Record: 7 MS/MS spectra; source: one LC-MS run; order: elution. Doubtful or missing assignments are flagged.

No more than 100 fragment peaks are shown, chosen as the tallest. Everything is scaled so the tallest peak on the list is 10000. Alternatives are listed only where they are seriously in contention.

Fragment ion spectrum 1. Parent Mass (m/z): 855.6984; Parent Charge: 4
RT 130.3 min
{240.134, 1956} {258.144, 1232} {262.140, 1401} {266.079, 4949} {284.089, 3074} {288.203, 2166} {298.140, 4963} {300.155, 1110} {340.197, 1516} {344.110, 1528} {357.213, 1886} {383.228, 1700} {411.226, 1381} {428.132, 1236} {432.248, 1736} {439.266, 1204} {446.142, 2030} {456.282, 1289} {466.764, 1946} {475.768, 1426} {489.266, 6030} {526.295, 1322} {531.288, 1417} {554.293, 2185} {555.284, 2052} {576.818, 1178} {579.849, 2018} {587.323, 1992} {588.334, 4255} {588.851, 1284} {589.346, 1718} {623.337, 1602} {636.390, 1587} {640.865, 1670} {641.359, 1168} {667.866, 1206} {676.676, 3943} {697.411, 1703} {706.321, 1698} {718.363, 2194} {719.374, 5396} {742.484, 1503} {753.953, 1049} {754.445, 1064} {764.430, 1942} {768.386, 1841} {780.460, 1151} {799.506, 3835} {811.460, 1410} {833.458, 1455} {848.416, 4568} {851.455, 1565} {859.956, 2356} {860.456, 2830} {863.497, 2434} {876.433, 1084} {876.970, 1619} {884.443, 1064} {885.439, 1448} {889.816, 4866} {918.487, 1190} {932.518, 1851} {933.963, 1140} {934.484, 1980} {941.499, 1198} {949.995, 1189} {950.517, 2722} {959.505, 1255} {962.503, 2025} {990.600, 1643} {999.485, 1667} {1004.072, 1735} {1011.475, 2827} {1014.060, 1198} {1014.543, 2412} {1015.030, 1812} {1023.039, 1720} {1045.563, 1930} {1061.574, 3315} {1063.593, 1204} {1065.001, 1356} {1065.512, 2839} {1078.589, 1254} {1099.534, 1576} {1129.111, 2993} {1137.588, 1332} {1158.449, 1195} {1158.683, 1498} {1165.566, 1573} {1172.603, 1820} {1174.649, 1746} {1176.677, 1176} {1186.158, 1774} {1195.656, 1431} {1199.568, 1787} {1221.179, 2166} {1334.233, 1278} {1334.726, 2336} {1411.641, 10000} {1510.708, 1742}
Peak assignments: 262.140: y2 +DK, 432.248: y4 +GL, 489.266: y5 +G, 588.334: y6 +V, 719.374: y7 +M, 848.416: y8 +E, 1011.475: y9 +Y, 1199.568: y11 +ST, 1411.641: y13 +PD, 706.321: y13++, 1510.708: y14 +V, 933.963: y17++ +VEK, 999.485: y18++ +M, 1065.001: y19++ +M, 780.460: b7, 439.266: b8++ +P, 990.600: b9 +L, 588.851: b11++ +VS, 1004.072: b18++, 357.213: y3-H2O, 1158.683: b11-H2O, 579.849: b11-H2O++, 636.390: b12-H2O++, 340.197: internal-PNK, 456.282: internal-VEKV, 554.293: internal-PNKVD, 1065.512: y19++ isotope
Candidate: ILPNKVDPLVSLMMVEKVPDSTYEMVGGLDK via the M+2 peak
Estimated confidence: 99%
Other possibilities: n/a
Calculated mass: 3416.7645 Da; Bonds covered: 17 of 30; Protein: 26S proteasome regulatory subunit 8 (NEMVEDRAFT_v1g196829, A7RGH4)

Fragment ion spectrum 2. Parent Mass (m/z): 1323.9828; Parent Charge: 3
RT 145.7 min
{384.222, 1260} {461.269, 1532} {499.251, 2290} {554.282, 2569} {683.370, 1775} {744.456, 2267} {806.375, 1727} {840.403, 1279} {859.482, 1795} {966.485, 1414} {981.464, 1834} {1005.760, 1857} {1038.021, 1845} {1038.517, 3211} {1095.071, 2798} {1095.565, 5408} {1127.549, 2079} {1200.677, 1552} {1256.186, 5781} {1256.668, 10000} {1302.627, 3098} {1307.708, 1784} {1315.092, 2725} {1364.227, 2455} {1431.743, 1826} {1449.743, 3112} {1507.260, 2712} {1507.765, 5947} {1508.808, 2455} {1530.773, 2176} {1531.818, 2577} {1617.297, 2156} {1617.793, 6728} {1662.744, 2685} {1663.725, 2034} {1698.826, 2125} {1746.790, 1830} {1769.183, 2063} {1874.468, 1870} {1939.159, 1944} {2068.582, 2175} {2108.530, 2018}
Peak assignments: 461.269: y4, 744.456: y7 +LGI, 859.482: y8 +D, 966.485: y18++, 1038.517: y20++ +GS, 1095.071: y21++ +I, 1256.668: y24++ +PII, 1364.227: y26++ +NT, 1507.765: y29++ +DGD, 1617.793: y31++ +GY, 554.282: b5-H2O, 1095.565: y21++ isotope
Candidate: ELLSEYGYDGDNTPIIIGSALC[Carbamidomethyl]ALEGKN[Deamidated]DDLGINSIK via the M+1 peak
Estimated confidence: 45%
Other possibilities: ELLSEYGYDGDNTPIIIGSALC[Carbamidomethyl]ALEGKNDDLGINSIK via the M+2 peak (45%)
Protein: Elongation factor Tu (NEMVEDRAFT_v1g229673, A7S8T2)

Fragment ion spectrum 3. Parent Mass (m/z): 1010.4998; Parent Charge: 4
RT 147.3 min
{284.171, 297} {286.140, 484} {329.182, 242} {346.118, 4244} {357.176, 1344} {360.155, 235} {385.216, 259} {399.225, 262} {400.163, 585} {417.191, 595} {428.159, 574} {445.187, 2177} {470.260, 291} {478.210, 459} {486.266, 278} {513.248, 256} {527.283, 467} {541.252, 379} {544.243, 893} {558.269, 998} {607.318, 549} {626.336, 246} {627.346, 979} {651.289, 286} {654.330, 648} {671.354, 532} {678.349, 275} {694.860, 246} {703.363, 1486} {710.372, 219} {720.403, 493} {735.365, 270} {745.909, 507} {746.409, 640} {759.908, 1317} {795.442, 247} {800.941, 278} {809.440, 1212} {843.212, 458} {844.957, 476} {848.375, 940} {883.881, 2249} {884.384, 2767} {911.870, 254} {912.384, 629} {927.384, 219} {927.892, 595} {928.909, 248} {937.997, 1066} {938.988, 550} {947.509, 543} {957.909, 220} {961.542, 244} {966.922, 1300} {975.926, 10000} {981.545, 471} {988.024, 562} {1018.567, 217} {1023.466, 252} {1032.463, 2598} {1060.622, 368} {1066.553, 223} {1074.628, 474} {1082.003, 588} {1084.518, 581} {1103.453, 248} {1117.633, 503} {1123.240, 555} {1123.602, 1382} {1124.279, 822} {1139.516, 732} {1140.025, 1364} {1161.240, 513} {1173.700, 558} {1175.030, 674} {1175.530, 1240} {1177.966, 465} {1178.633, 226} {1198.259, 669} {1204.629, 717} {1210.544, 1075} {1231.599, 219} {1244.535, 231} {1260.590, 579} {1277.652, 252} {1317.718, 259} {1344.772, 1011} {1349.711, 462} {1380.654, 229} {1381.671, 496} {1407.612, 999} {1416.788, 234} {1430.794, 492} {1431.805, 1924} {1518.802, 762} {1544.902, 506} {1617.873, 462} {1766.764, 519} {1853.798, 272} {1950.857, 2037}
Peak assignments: 284.171: y2 +HK, 385.216: y3 +T, 486.266: y4 +T, 1084.518: y9, 1244.535: y10 +C[Carbamidomethyl], 1407.612: y11 +Y, 1766.764: y14 +PFD, 883.881: y14++, 1853.798: y15 +S, 927.384: y15++, 1950.857: y16 +P, 975.926: y16++, 1032.463: y17++ +I, 1082.003: y18++ +V, 1139.516: y19++ +D, 1175.030: y20++ +A, 1210.544: y21++ +A, 1380.654: y25++, 1198.259: y33+++, 346.118: b3 +C[Carbamidomethyl]NA, 445.187: b4 +V, 558.269: b5 +L, 671.354: b6 +L, 1277.652: b12, 703.363: b14++ +AG, 1518.802: b15 +L, 759.908: b15++, 1617.873: b16 +V, 809.440: b16++, 844.957: b17++ +A, 937.997: b19++ +AD, 966.922: y16-H2O++, 1023.466: y17-H2O++, 428.159: b4-NH3, 654.330: b6-NH3, 710.372: b7-H2O, 694.860: b14-NH3++, 417.191: a4, 286.140: internal-LGD, 357.176: internal-GDIA, 360.155: internal-PFD, 399.225: internal-LLGD, 884.384: y14++ isotope, 927.892: y15++ isotope, 1140.025: y19++ isotope, 1175.530: y20++ isotope
Candidate: C[Carbamidomethyl]NAVLLGDIAHIAGLVAADVIPSPFDYC[Carbamidomethyl]HVC[Carbamidomethyl]TTTTHK via the M+2 peak
Estimated confidence: 99%
Other possibilities: n/a
Calculated mass: 4035.9645 Da; Bonds covered: 21 of 36; Protein: glycine hydroxymethyltransferase (NEMVEDRAFT_v1g184037, A7S060)

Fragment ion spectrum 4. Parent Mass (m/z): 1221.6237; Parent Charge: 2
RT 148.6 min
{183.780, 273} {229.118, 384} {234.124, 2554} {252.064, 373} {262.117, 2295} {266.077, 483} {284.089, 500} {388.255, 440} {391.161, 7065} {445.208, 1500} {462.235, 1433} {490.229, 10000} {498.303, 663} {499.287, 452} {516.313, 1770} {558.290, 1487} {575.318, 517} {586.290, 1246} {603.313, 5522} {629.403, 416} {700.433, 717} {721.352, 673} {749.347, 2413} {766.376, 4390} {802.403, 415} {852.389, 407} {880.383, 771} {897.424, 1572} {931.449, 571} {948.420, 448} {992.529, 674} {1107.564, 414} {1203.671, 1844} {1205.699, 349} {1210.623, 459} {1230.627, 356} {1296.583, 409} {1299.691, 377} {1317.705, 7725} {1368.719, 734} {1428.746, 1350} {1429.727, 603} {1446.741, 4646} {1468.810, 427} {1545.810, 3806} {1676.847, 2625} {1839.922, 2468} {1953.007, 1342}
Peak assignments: 388.255: y3 +QLK, 516.313: y4 +Q, 629.403: y5 +I, 700.433: y6 +A, 992.529: y8 +EY, 1107.564: y9 +D, 1317.705: y11 +PI, 1446.741: y12 +E, 1545.810: y13 +V, 1676.847: y14 +M, 1839.922: y15 +Y, 1953.007: y16 +L, 262.117: b2 +[Carbamidomethyl]-GF, 391.161: b3 +E, 490.229: b4 +V, 603.313: b5 +L, 766.376: b6 +Y, 897.424: b7 +M, 498.303: y4-H2O, 499.287: y4-NH3, 1299.691: y11-H2O, 1428.746: y12-H2O, 1429.727: y12-NH3, 234.124: a2, 462.235: a4, 575.318: a5, 229.118: internal-EV
Candidate: [Carbamidomethyl]-GFEVLYMVEPIDEYAIQQLK
Estimated confidence: 75%
Other possibilities: n/a

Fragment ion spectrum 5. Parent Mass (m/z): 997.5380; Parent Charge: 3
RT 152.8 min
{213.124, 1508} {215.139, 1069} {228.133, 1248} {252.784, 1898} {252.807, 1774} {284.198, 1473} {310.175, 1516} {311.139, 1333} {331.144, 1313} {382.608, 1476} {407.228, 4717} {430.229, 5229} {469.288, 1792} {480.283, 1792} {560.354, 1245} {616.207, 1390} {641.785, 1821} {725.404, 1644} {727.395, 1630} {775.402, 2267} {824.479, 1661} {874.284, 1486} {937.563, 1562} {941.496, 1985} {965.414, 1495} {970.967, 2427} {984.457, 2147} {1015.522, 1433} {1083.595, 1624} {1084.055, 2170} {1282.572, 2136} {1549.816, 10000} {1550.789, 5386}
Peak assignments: 970.967: y17++, 1084.055: y19++ +LL, 824.479: b8, 937.563: b9 +L
Candidate: LPTSVQVVLLSATMPTDVLEVTN[Deamidated]KFMR
Estimated confidence: 45%
Other possibilities: n/a

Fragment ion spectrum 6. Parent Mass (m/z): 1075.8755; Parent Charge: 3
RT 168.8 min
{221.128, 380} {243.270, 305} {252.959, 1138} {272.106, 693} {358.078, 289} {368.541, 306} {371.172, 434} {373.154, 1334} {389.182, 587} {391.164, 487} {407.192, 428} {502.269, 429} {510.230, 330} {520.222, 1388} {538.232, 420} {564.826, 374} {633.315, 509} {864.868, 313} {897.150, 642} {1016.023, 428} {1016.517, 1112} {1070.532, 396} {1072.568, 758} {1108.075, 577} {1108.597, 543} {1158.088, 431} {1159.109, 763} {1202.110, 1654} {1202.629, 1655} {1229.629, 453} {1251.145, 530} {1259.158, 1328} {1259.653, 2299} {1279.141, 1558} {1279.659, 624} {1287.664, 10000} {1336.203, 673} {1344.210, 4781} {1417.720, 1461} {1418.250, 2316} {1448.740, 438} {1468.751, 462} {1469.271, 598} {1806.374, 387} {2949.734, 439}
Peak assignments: 1016.023: y16++, 1072.568: y17++ +I, 1108.075: y18++ +A, 1202.110: y20++ +ST, 1259.158: y21++ +N, 1287.664: y22++ +G, 1344.210: y23++ +I, 1417.720: y24++ +F, 391.164: b4, 538.232: b5 +F, 1279.141: y22-NH3++, 272.106: b3-H2O, 373.154: b4-H2O, 520.222: b5-H2O, 633.315: b6-H2O, 407.192: internal-SATF, 1016.517: y16++ isotope, 1259.653: y21++ isotope
Candidate: MSATFIGNSTAIQELFKRISEQFTAMFR via the M+1 peak
Estimated confidence: 85%
Other possibilities: n/a
Calculated mass: 3223.6158 Da; Bonds covered: 8 of 27

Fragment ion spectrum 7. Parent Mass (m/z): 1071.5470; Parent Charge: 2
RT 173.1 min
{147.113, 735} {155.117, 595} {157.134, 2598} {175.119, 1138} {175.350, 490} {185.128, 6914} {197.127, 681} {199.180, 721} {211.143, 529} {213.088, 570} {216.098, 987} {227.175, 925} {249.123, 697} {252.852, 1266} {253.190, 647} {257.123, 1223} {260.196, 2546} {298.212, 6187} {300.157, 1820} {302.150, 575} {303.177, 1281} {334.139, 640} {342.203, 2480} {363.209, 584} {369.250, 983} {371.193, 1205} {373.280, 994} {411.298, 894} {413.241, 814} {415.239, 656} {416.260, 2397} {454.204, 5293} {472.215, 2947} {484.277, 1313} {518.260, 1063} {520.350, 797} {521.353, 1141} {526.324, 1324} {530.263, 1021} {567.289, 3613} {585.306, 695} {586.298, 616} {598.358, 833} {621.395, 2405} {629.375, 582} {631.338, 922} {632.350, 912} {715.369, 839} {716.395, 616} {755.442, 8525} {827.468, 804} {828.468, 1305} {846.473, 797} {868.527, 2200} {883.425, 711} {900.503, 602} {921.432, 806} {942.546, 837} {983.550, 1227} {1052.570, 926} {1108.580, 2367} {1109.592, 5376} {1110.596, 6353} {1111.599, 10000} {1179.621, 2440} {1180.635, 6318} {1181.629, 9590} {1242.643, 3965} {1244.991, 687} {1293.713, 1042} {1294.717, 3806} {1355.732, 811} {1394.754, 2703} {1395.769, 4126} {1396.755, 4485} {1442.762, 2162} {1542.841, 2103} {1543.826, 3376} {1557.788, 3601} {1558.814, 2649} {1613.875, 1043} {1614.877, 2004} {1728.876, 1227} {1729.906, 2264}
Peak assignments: 175.119: y1 +R, 303.177: y2 +Q, 416.260: y3 +L, 755.442: y6 +PEL, 868.527: y7 +L, 983.550: y8 +D, 1111.599: y9 +Q, 1242.643: y10 +M, 1355.732: y11 +L, 1442.762: y12 +S, 1557.788: y13 +D, 257.123: b3 +[Carbamyl]-GGV, 472.215: b5 +NT, 585.306: b6 +I, 454.204: b5-H2O, 567.289: b6-H2O, 883.425: b9-NH3, 484.277: internal-ELLQ
Candidate: [Carbamyl]-GGVNTIDSLMQDLPELLQR
Estimated confidence: 85%
Other possibilities: n/a
Calculated mass: 2141.0787 Da; Precursor error: +0.4 ppm; Bonds covered: 13 of 18; Protein: BRO1 domain-containing protein (NEMVEDRAFT_v1g181204, A7RRP2)

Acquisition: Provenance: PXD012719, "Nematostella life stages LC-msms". Species of origin: Nematostella vectensis. Protein cleavage by trypsin. Run on Q Exactive, fragmented with HCD.